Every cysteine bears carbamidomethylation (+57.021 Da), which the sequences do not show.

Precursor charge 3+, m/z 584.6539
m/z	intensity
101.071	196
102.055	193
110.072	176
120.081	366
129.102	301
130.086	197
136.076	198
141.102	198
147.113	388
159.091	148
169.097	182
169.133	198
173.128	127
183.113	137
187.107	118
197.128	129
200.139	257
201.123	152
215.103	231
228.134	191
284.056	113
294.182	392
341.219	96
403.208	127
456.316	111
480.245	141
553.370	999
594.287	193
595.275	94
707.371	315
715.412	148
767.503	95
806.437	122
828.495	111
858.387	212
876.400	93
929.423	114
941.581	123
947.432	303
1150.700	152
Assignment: VDEPVSTQETLPPVIK, 90%
Modified residues: none | Chemical formula: C78H130N18O27 | Theoretical neutral mass: 1750.9353 Da | Share of listed intensity explained: 40% | Bond coverage: 5 of 15 | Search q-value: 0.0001 | Observed mass: 1750.940 Da | Order taken from the database: V1-D2, E3-E9, T10-L11, P13-I15
Ions assigned: 147.11 (y1) | 456.32 (y4) | 553.37 (y5) | 767.50 (y7) | 215.10 (b2) | 129.10 (y1-H2O) | 130.09 (y1-NH3) | 187.11 (a2) | 294.18 (PPV internal) | 101.07 (imm Q) | 102.06 (imm E)

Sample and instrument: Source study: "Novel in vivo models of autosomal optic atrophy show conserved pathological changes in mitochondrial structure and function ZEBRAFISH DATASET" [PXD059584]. The origin of the sample is Danio rerio. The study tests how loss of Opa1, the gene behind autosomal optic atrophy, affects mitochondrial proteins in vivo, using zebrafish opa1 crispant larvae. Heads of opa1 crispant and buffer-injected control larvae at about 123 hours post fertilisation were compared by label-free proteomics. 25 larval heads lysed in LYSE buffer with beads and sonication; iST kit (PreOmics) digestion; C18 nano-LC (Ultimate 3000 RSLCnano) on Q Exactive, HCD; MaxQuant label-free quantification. Conditions of this sample: material: larval heads. Protease: trypsin. Instrument used: Q Exactive. Fragments with a clear isotope pattern were recalculated as singly charged ions.